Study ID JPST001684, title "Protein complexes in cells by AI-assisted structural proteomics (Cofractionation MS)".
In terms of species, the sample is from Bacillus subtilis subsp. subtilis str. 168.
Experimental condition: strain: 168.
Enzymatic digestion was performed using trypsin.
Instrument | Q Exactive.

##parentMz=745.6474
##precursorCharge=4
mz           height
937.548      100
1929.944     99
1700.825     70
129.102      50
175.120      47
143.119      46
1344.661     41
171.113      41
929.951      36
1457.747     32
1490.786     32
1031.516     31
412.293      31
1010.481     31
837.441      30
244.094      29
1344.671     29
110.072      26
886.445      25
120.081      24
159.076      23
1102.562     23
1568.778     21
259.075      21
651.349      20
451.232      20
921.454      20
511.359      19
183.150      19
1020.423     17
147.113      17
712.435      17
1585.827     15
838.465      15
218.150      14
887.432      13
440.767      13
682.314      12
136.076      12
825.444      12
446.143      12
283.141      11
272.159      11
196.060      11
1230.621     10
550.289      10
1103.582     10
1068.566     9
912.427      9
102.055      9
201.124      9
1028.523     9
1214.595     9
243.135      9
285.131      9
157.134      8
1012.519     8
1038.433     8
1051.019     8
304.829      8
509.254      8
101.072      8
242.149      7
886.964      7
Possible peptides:
1. KVAIVGSGPAGLASADQLNQAGHSVTVFER (0.99)
Modifications: none
Monoisotopic mass: 2978.5574 Da
Intensity explained: 69%
Bonds covered: 20 of 29
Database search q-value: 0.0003
Taxon: Bacillus subtilis
Precursor neutral mass: 2978.560 Da
Order taken from the database: K1-I4, G6-G8, P9-A10, G22-H23, S24-V25, F28-E29
Annotated peaks: immonium Q at 101.072, immonium E at 102.055, immonium H at 110.072, immonium F at 120.081, internal-VA-CO at 143.119, internal-AS at 159.076, internal-VA at 171.113, y1 at 175.120, internal-VT at 201.124, internal-QL at 242.149, internal-DQ at 244.094, internal-LAS at 272.159, internal-GPAG at 283.141, b4 at 412.293, b10²⁺ at 440.767, y3 at 451.232, b5 at 511.359, y4 at 550.289, y5 at 651.349, b8 at 712.435, y7 at 837.441, y16²⁺ at 886.445, y17-NH3²⁺ at 921.454, y17²⁺ at 929.951, b11 at 937.548, y9 at 1031.516, y10 at 1102.562, y11 at 1230.621, y12 at 1344.661, y13 at 1457.747, y14-NH3 at 1568.778, y14 at 1585.827, y15 at 1700.825, y18 at 1929.944